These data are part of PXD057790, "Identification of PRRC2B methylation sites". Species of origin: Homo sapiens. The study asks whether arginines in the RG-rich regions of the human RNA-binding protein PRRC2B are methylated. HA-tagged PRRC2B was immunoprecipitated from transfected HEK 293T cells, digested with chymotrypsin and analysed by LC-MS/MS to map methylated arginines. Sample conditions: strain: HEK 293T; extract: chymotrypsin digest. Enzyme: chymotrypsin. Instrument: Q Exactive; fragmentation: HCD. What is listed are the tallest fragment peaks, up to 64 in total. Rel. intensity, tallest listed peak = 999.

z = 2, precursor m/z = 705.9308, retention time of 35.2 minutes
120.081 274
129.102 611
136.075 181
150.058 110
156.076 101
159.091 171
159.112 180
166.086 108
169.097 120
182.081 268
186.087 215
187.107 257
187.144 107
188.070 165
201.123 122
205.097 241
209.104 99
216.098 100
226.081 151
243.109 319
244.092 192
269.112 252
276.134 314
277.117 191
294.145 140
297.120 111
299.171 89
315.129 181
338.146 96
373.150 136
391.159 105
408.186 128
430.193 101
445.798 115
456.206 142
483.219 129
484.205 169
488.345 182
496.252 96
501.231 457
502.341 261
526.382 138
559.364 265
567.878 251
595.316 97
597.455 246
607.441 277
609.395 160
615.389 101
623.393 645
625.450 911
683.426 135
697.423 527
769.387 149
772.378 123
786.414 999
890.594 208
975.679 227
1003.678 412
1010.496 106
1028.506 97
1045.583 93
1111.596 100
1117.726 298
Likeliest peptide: KRLKVPPAINQF
Conf.: 99%
Other possibilities: none found
Modifications: none
Molecular formula: C66H111N19O15
Calculated mass: 1409.8507 Da
Bond coverage: 6 of 11
From protein: Large ribosomal subunit protein eL8 (RPL7A, P62424)
Order taken from the database: K1-K4, P6-A8
Interpreted peaks:
ion	m/z
immonium F	120.08
y1	166.09
internal PA	169.10
internal NQ	243.11
y2-H2O	276.13
y2-NH3	277.12
y2	294.15
internal AIN	299.17
y3-NH3	391.16
y3	408.19
b8^2	445.80
b9^2	502.34
b4	526.38
b10^2	559.36
a5	597.46
b5-H2O	607.44
b11^2	623.39
b5	625.45
precursor-NH3^2	697.42
y7-NH3	769.39
y7	786.41
b8	890.59
a9	975.68
b9	1003.68
b10	1117.73